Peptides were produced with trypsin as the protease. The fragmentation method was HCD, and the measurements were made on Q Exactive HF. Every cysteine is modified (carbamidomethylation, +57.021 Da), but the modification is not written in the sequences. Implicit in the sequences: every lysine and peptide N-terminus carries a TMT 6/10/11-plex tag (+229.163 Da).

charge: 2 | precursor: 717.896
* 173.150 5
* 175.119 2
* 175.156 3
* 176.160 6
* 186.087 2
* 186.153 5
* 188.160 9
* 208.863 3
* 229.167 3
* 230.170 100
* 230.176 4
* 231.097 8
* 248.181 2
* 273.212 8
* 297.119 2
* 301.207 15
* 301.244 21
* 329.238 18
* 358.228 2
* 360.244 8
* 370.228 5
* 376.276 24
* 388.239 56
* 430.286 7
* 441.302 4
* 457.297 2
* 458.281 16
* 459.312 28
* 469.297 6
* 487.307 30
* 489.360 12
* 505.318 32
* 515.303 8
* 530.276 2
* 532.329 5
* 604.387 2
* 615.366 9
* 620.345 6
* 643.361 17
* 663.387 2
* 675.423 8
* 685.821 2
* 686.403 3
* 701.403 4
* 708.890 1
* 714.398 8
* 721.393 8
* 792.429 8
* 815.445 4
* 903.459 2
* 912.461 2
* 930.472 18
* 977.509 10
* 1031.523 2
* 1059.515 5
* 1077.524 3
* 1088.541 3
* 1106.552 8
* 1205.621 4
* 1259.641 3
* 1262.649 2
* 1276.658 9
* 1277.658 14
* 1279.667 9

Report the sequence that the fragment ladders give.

At charge 2+, a precursor m/z of 717.896 gives a neutral mass of 1433.777 Da.

y ions, from the C-terminus, starting at water plus a proton (19.018):
y1 376.276: +357.258 = K(+229.16)
y2 505.318: +129.042 = E
y3 620.345: +115.027 = D
y4 721.393: +101.048 = T
y5 792.429: +71.036 = A
y7 977.509: +185.080 = a gap consistent with A + N, or G + Q
y8 1106.552: +129.043 = E
Gap from the last y ion to MH+: 328.23 = V with the terminal +229.16

The b-ion series, read from the N-terminus, with a start of 1.007 (one proton):
b1 329.238: +328.231 = V with the terminal +229.16
b2 458.281: +129.043 = E
b3 515.303: +57.022 = G
b4 643.361: +128.058 = Q
b5 714.398: +71.037 = A
b6 815.445: +101.047 = T
b7 930.472: +115.027 = D
b8 1059.515: +129.043 = E
Delta (MH+ - H2O - last b): 357.26 = K(+229.16)

Match: VEGQATDEK, calculated mass 1433.777 Da.

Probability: 99%
Marked peaks:
ion	m/z
internal GQ	186.087
whole tag	230.170
a1	301.244
b1	329.238
y1	376.276
a2	430.286
b2	458.281
a3	487.307
y2	505.318
b3	515.303
a4	615.366
y3	620.345
b4	643.361
a5	686.403
parent-H2O++	708.890
b5	714.398
y4	721.393
y5	792.429
b6	815.445
y6-NH3	903.459
b7-H2O	912.461
b7	930.472
y7	977.509
a8	1031.523
b8	1059.515
y8-H2O	1088.541
y8	1106.552